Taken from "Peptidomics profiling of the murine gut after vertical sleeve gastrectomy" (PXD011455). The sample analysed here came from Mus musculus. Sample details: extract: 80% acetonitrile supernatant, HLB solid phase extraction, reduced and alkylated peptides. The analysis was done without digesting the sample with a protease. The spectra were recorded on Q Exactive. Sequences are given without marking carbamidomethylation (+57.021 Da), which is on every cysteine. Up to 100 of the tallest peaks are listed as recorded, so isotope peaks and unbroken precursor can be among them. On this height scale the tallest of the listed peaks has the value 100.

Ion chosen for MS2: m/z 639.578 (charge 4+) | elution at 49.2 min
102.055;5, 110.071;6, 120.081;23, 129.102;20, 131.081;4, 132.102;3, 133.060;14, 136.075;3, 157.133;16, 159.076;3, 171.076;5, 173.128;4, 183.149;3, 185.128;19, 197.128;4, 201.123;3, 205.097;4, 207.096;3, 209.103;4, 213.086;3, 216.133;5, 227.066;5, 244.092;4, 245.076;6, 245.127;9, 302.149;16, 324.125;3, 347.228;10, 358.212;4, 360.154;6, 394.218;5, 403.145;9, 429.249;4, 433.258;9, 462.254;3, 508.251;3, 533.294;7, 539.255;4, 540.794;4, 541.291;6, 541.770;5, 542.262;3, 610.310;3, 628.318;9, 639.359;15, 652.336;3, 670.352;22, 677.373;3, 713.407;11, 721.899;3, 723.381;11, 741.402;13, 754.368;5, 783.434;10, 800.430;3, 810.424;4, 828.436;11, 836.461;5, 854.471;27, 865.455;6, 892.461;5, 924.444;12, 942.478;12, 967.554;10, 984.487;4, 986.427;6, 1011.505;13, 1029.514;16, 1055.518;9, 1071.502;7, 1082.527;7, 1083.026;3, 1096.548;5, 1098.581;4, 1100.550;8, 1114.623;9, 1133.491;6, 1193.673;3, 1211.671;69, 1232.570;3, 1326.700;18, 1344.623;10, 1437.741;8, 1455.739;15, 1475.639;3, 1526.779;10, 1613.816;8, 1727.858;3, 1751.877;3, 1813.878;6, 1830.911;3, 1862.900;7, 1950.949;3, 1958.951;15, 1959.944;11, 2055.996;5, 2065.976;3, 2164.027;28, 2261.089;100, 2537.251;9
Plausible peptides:
1) GKAHFSISNSAEDPFIAIHADSKL | 98%
Mods: none | Bond coverage: 19 of 23 | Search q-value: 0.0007 | Stretches of unproven order: G1-H4, S22-K23
Fragment matches:
m/z 132.102: y_1 +L
m/z 347.228: y_3 +SK
m/z 462.254: y_4 +D
m/z 533.294: y_5 +A
m/z 670.352: y_6 +H
m/z 783.434: y_7 +I
m/z 854.471: y_8 +A
m/z 967.554: y_9 +I
m/z 1114.623: y_10 +F
m/z 1211.671: y_11 +P
m/z 1326.700: y_12 +D
m/z 1455.739: y_13 +E
m/z 1526.779: y_14 +A
m/z 1613.816: y_15 +S
m/z 1727.858: y_16 +N
m/z 394.218: b_4
m/z 541.291: b_5 +F
m/z 628.318: b_6 +S
m/z 741.402: b_7 +I
m/z 828.436: b_8 +S
m/z 942.478: b_9 +N
m/z 1029.514: b_10 +S
m/z 1100.550: b_11 +A
m/z 1344.623: b_13 +ED
m/z 652.336: y_6-H2O
m/z 836.461: y_8-H2O
m/z 1193.673: y_11-H2O
m/z 1437.741: y_13-H2O
m/z 120.081: b_3-H2O++
m/z 610.310: b_6-H2O
m/z 810.424: b_8-H2O
m/z 1011.505: b_10-H2O
m/z 1082.527: b_11-H2O
m/z 541.770: b_11-H2O++
m/z 542.262: b_11-NH3++
m/z 713.407: a_7
m/z 131.081: int(SA-CO)
m/z 157.133: int(IA-CO)
m/z 159.076: int(SA)
m/z 173.128: int(SI-CO)
m/z 185.128: int(IA)
m/z 201.123: int(SI)
m/z 209.103: int(AH)
m/z 213.086: int(DP)
m/z 216.133: int(SK)
m/z 227.066: int(ED-H2O)
m/z 245.076: int(ED)
m/z 245.127: int(PF)
m/z 358.212: int(PFI)
m/z 360.154: int(DPF)
m/z 403.145: int(SAED)
m/z 429.249: int(PFIA)
m/z 102.055: E immonium
m/z 110.071: H immonium